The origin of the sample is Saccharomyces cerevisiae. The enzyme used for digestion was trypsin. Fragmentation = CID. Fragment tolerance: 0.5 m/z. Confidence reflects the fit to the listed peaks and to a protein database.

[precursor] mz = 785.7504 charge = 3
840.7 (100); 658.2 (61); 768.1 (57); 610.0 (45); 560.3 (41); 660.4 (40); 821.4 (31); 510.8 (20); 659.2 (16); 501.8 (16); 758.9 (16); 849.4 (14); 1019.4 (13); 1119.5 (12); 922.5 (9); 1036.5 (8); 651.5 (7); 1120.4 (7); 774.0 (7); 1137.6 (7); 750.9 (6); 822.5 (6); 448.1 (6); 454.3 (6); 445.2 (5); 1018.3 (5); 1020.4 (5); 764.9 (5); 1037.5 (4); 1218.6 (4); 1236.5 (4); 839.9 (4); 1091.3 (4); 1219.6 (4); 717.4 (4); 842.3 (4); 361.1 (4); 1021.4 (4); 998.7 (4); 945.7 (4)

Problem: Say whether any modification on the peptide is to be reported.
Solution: Yes. To be listed: an iTRAQ 8-plex tag on the N-terminus.

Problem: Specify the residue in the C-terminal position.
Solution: It is arginine (R).

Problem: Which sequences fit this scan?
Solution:
* (itraq8)-SDAIDTIVVTNTYPISGER, high

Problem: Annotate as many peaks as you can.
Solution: y3 (361.1); y4 (448.1); b9++ (610.0); b10-H2O++ (651.5); y6 (658.2); y6 iso1 (659.2); b10++ (660.4); b11++ (717.4); b12-H2O++ (758.9); b12++ (768.1); y7 (821.4); y7 iso1 (822.5); b13-H2O++ (840.7); b13++ (849.4); y8 (922.5); y9-NH3 (1019.4); y9-NH3 iso1 (1020.4); y9 (1036.5); y9 iso1 (1037.5); b18++ (1091.3); b8 or y10-H2O (1119.5); y10 (1137.6); b9 (1218.6); y11 (1236.5)

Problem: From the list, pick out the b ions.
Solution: b9, b10, b11, b12, b13 and b18.

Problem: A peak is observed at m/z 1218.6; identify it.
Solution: The peak at m/z 1218.6 is assigned to b9, which represents the first 9 residues (SDAIDTIVV), charge 1+.